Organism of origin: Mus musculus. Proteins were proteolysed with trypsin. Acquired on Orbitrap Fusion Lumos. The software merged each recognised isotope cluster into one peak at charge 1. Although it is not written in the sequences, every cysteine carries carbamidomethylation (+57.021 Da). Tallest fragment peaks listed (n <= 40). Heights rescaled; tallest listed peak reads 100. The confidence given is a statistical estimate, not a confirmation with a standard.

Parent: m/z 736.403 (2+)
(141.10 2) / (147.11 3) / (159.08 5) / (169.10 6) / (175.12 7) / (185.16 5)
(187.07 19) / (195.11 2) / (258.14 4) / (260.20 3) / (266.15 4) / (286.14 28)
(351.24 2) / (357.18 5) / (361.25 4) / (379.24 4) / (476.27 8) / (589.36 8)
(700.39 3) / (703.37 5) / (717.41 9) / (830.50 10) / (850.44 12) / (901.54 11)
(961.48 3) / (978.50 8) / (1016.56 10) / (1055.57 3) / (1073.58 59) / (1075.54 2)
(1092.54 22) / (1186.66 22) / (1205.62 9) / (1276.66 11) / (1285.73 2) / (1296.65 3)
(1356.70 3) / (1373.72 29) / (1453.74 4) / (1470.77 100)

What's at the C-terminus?
K, lysine.

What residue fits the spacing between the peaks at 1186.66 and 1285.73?
Observed difference: 99.07. Matching residue: valine (V). Residue mass: 99.07.

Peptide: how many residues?
Peptide length = 14 residues.

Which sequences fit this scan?
GEVLGDALQLDTLK
Assignment confidence: 99%

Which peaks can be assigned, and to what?
y1 +K at 147.11 | y2 +L at 260.20 | y3 +T at 361.25 | y4 +D at 476.27 | y5 +L at 589.36 | y6 +Q at 717.41 | y7 +L at 830.50 | y8 +A at 901.54 | y9 +D at 1016.56 | y10 +G at 1073.58 | y11 +L at 1186.66 | y12 +V at 1285.73 | b2 +GE at 187.07 | b3 +V at 286.14 | y6-NH3 at 700.39 | y10-H2O at 1055.57 | a2 at 159.08 | a3 at 258.14 | QLD internal at 357.18

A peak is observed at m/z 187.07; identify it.
The peak at m/z 187.07 comes from b2, that is, the first 2 residues (GE), charge 1+.

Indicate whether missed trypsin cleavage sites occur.
Zero missed sites.